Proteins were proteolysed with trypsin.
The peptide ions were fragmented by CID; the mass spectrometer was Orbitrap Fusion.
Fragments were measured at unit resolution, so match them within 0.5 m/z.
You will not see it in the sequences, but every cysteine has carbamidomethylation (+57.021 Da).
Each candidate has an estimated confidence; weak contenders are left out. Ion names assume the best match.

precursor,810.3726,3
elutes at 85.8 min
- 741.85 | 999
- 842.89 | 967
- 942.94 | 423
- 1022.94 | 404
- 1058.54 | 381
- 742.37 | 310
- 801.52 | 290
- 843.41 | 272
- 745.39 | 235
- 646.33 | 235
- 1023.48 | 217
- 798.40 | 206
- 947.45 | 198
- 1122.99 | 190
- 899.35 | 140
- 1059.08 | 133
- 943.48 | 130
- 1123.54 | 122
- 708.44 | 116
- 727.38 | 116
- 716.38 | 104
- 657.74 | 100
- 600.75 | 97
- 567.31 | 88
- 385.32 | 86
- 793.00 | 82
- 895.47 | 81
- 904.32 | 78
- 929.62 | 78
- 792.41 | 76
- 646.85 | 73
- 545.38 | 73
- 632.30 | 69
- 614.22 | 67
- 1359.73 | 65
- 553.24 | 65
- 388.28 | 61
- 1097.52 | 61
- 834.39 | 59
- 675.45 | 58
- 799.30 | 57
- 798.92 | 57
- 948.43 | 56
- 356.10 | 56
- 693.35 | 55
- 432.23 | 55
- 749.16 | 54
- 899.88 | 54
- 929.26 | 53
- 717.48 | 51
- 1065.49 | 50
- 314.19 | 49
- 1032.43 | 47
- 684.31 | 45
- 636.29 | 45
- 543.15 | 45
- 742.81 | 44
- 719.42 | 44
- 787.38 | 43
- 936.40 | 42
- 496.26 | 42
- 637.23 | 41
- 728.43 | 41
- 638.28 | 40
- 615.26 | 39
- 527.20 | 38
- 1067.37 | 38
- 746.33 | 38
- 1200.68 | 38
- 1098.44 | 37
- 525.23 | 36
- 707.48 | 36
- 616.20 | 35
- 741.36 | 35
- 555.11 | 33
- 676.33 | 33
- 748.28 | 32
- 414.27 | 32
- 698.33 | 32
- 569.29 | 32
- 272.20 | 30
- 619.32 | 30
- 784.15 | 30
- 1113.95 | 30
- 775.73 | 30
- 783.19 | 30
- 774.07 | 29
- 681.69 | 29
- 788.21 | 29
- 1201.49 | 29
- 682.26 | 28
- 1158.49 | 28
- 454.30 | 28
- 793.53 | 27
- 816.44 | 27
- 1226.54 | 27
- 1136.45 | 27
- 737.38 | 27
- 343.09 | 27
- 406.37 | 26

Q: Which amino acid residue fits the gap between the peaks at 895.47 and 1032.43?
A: Subtraction gives 136.96, which matches the residue mass of histidine (H) (137.06).

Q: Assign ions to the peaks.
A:
ion	m/z
b3	314.19
b4	385.32
y3	388.28
b5	545.38
y10++	600.75
b6	632.30
y11++	657.74
y12++	693.35
b7-H2O	727.38
b7-H2O isotope	728.43
y13++	741.85
b7	745.39
b7 isotope	746.33
y6	748.28
b8-H2O or y14-H2O++	798.40
b8	816.44
y15++	842.89
y7	895.47
y16++	899.35
y17++	942.94
b9	947.45
b9 isotope	948.43
y18++	1022.94
y8	1032.43
y19++	1058.54
y20++	1122.99
y10	1200.68
y10 isotope	1201.49

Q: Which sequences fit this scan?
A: IAEACSIAMPANPAHFNMDNVR, confident

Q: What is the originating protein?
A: CCT-theta (AB1Y20_011007, A0AB34IKJ1), residues 188 to 209.

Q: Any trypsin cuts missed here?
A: No missed sites.

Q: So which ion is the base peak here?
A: Assignment for m/z 741.85: y13++, i.e. the last 13 residues (PANPAHFNMDNVR), charge 2+.

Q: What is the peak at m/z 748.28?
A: At m/z 748.28 the ion is y6, which denotes the last 6 residues (NMDNVR), charge 1+.